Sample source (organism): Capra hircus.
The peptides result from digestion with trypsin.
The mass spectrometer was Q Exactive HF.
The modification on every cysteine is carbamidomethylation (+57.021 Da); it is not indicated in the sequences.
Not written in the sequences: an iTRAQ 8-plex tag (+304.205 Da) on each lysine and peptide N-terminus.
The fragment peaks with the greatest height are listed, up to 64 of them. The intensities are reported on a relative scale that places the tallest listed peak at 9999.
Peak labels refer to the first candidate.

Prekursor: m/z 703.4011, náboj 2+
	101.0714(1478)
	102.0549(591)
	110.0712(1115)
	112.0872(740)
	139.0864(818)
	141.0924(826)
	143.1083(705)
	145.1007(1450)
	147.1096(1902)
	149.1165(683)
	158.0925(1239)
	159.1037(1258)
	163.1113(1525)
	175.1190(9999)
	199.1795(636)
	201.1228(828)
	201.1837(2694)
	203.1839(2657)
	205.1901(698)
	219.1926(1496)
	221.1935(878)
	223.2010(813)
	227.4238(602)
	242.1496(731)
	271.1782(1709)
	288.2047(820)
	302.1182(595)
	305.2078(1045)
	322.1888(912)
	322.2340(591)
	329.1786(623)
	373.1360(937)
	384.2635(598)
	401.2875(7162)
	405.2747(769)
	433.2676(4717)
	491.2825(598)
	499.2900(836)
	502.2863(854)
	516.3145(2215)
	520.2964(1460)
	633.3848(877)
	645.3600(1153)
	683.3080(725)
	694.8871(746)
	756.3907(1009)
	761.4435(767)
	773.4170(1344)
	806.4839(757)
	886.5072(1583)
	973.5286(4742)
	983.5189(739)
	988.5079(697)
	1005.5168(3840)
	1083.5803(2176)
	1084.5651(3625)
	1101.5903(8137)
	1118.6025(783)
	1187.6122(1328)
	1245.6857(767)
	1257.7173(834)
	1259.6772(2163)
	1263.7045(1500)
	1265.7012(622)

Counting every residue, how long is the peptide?
The peptide has 9 residues.

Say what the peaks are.
  175.1190 y1
  288.2047 y2
  401.2875 y3
  516.3145 y4
  645.3600 y5
  773.4170 y6
  886.5072 y7
  973.5286 y8
  433.2676 b1
  520.2964 b2
  633.3848 b3
  761.4435 b4
  1005.5168 b6
  1118.6025 b7
  158.0925 y1-NH3
  271.1782 y2-NH3
  384.2635 y3-NH3
  499.2900 y4-NH3
  756.3907 y6-NH3
  502.2863 b2-H2O
  988.5079 b6-NH3
  1101.5903 b7-NH3
  405.2747 a1
  694.8871 parent-NH3++
  201.1228 internal SL
  242.1496 internal LQ
  373.1360 internal QED
  101.0714 imm Q
  102.0549 imm E
  112.0872 imm R-NH3

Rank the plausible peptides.
QSLQEDLLR [confident, 99%]

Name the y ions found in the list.
y1, y2, y3, y4, y5, y6, y7 and y8.

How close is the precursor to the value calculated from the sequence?
Taking 703.4013 as the calculated m/z, the error equals -0.2 ppm.

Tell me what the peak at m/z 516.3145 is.
The peak at m/z 516.3145 comes from y4, that is, the last 4 residues (DLLR), charge 1+.

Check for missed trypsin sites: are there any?
Zero missed sites.